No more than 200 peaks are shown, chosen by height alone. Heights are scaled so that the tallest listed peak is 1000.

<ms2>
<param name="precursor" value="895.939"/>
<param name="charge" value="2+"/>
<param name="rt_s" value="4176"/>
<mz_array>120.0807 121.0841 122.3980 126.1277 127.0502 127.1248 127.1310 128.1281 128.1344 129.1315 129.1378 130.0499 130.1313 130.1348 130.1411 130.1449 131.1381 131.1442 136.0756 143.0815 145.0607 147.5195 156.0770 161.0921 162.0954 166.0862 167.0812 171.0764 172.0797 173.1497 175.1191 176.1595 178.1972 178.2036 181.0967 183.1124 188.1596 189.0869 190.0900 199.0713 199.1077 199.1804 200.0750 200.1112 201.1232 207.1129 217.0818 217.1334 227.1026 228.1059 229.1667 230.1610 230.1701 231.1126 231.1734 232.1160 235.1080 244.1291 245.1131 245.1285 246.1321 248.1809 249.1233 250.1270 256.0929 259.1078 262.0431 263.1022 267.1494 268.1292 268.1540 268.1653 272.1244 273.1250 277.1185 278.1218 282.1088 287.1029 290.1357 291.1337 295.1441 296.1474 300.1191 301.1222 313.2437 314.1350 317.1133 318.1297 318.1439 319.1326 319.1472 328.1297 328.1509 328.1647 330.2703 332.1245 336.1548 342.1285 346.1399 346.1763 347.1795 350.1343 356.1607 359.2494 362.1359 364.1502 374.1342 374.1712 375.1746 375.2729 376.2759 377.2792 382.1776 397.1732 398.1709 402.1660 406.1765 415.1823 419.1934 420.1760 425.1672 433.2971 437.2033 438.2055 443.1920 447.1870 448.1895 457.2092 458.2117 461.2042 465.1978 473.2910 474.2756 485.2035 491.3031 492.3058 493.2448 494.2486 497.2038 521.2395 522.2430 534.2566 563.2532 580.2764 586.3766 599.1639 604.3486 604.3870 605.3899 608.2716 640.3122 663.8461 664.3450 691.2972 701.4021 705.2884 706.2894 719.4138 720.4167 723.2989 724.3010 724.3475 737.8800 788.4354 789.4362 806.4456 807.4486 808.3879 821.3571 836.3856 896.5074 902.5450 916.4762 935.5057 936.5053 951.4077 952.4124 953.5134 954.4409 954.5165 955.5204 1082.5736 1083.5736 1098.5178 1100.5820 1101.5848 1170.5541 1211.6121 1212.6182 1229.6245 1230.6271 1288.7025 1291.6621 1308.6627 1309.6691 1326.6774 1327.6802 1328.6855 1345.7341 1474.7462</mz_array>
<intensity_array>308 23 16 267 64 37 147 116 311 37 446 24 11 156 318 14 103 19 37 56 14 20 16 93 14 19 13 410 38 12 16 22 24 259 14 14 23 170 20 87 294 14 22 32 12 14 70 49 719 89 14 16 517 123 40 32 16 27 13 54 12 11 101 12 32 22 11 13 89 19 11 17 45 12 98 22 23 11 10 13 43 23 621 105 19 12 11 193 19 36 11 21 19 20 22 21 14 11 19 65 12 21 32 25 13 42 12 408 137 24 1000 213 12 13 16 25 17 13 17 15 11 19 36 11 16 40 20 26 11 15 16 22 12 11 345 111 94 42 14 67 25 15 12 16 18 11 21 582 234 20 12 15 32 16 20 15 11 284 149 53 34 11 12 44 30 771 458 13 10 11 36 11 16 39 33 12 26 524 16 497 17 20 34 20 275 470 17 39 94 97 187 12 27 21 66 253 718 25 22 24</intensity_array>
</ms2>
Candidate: TSEFPEFFSDLDK(tmt)
Assignment confidence: confident, 99%
Not ruled out: -
PTMs: a TMT 6/10/11-plex tag on K13 | Molecular formula: C80[13C]4H120N15[15N]O27 | Intensity explained: 78% | Cleavages seen: 11 of 12 | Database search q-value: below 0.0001 | Source protein: ATP-binding cassette sub-family A member 6 (Abca6, Q8K441) | Order not shown by the fragments: T1-S2
Peaks accounted for: y1+ at 376.2759, y5+ at 806.4456, internal PE at 227.1026, b3-H2O+ at 300.1191, y3+ at 604.3870, y6+ at 953.5134, tag ion at 230.1701, y6+ 13C at 954.5165, y5+ 13C at 807.4486, tag reporter at 129.1378, b2-H2O+ at 171.0764, internal EFP at 374.1712, y2+ at 491.3031, tag reporter at 130.1411, tag reporter at 128.1344, immonium F at 120.0807, internal PE-CO at 199.1077, y4+ at 719.4138, y7+ at 1100.5820, tag reporter at 126.1277, y9+ at 1326.6774, y3+ 13C at 605.3899, y1+ 13C at 377.2792, b3+ at 318.1297, b2+ at 189.0869, tag reporter at 130.1348, y4+ 13C at 720.4167, tag reporter at 127.1310, internal EFP 13C at 375.1746, tag reporter at 128.1281, y2+ 13C at 492.3058, b3-H2O+ 13C at 301.1222, tag reporter at 131.1381, internal EF-CO at 249.1233, internal EF at 277.1185, y8+ at 1229.6245, a2+ at 161.0921, internal FF-CO at 267.1494, internal PE 13C at 228.1059, internal SE-H2O at 199.0713, internal SE at 217.0818, internal FPEF at 521.2395, internal FP at 245.1285, internal PEFFSD at 723.2989, internal FP-CO at 217.1334, y5-H2O+ at 788.4354, internal FF at 295.1441, internal SEF at 364.1502, b4-H2O+ at 447.1870, tag ion 13C at 231.1734, y6-H2O+ at 935.5057, y8-H2O+ at 1211.6121, b2-H2O+ 13C at 172.0797, tag reporter at 127.1248, tag reporter at 129.1315, a4+ at 437.2033, b3+ 13C at 319.1326, internal PEFFSD 13C at 724.3010, y6-H2O+ 13C at 936.5053, internal PE-CO 13C at 200.1112, internal EFP-H2O at 356.1607, y5-H2O+ 13C at 789.4362, y1-NH3+ at 359.2494, internal FPEF 13C at 522.2430, immonium F 13C at 121.0841, internal SE-H2O 13C at 200.0750, y2-H2O+ at 473.2910, internal EF-H2O at 259.1078, internal EF 13C at 278.1218, internal FSD-H2O at 332.1245, internal FSD at 350.1343, y9-H2O+ at 1308.6627, internal PEFFS at 608.2716, b2+ 13C at 190.0900, b4-H2O+ 13C at 448.1895, y4-H2O+ at 701.4021, y7-H2O+ at 1082.5736, tag reporter at 131.1442, internal SEF-H2O at 346.1399, y3-H2O+ at 586.3766, y6+ 13C2 at 955.5204, b4+ at 465.1978, internal FS at 235.1080, b6+ at 691.2972, y9++ at 663.8461, internal SEFP at 461.2042, a2+ 13C at 162.0954, internal FS-CO at 207.1129, internal FFSD at 497.2038, tag reporter at 130.1449, y2-NH3+ at 474.2756, internal EF-CO 13C at 250.1270, internal FFS at 382.1776, internal FP 13C at 246.1321, internal FF-CO 13C at 268.1540, tag reporter at 130.1313, a4+ 13C at 438.2055, a3+ at 290.1357

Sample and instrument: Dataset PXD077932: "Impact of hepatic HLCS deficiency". Organism(s): Mus musculus. Experimental condition: run type: fraction series; material: liver; genotype: Hlcs floxed; time: 24 h fasted; tmt mix: eGFP-injected control and iCre-injected Hlcs liver knockout; fraction: 17. Proteolytic enzyme: trypsin. Instrument and fragmentation method: Orbitrap Fusion Lumos, HCD.